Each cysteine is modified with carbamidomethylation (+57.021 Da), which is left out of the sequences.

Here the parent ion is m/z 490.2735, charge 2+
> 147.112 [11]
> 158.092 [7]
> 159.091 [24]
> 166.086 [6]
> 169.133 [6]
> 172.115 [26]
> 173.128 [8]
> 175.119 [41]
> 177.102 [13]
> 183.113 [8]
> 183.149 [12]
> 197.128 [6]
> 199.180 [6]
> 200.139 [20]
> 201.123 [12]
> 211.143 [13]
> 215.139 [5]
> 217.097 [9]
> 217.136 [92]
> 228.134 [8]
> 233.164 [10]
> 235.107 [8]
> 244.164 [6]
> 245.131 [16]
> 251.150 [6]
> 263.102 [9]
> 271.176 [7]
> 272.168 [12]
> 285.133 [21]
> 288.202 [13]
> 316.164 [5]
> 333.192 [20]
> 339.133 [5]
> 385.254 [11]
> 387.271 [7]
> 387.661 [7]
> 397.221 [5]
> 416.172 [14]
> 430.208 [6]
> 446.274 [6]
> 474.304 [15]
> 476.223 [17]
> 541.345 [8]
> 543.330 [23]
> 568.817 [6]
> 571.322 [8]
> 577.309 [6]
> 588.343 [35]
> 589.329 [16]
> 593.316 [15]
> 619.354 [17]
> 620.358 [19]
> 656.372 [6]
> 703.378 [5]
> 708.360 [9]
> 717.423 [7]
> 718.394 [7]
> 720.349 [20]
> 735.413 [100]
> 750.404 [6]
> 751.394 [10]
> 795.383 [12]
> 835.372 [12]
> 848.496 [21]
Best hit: MLFNSVLR - firm, 99%
Modifications: none
Calculated mass: 978.5321 Da
Mass error: +0.4 ppm
Cleavages seen: 7 of 7
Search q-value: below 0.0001
Residues whose order the peaks leave open: none
Assignments: 735.41 (y6), 217.14 (a2), 175.12 (y1), 588.34 (y5), 848.50 (y7), 245.13 (b2), 474.30 (y4), 288.20 (y2), 571.32 (y5-NH3), 271.18 (y2-NH3), 158.09 (y1-NH3), 387.27 (y3)

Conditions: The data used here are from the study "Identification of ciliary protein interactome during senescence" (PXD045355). Organism(s): Homo sapiens. The sample: strain: RPTEC/TERT1; material: renal proximal tubular epithelial cells; genotype: APEX2 only; extract: streptavidin enrichment of biotinylated proteins. Proteolysis was carried out with trypsin. The measurements were made on Q Exactive.